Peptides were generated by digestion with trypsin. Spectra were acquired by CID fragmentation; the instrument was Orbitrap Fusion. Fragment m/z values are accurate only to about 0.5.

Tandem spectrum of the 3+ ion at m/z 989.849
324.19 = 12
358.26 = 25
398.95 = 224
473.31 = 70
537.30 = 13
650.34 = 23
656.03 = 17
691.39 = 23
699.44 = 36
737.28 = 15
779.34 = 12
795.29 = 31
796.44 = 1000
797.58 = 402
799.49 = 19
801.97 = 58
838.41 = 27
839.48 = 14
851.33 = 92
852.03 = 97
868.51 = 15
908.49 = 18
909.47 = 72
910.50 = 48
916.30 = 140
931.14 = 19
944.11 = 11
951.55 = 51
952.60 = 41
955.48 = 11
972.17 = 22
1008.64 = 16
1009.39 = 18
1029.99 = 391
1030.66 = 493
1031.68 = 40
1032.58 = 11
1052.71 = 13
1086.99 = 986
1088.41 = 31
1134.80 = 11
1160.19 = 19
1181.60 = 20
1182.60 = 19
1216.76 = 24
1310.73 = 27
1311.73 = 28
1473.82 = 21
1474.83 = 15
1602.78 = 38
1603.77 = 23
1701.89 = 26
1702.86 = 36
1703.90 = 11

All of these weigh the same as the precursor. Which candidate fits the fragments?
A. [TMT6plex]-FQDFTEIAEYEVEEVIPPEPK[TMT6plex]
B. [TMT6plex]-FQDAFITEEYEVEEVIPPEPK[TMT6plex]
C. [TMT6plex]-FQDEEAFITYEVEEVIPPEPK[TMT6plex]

It's B: [TMT6plex]-FQDAFITEEYEVEEVIPPEPK[TMT6plex].

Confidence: 0.99
Identified fragments:
| m/z | ion |
|---|---|
| 358.26 | y1-H2O |
| 398.95 | y5++ |
| 473.31 | y2 |
| 691.39 | b4 |
| 699.44 | y4 |
| 796.44 | y5 |
| 797.58 | y5 isotope |
| 801.97 | b11++ |
| 838.41 | b5 |
| 839.48 | b5 isotope |
| 851.33 | b12++ |
| 909.47 | y6 |
| 910.50 | y6 isotope |
| 916.30 | b13++ |
| 951.55 | b6 |
| 1008.64 | y7 |
| 1029.99 | b15++ |
| 1086.99 | b16++ |
| 1181.60 | b8 |
| 1310.73 | b9 |
| 1311.73 | b9 isotope |
| 1473.82 | b10 |
| 1474.83 | b10 isotope |
| 1602.78 | b11 |
| 1603.77 | b11 isotope |
| 1701.89 | b12 |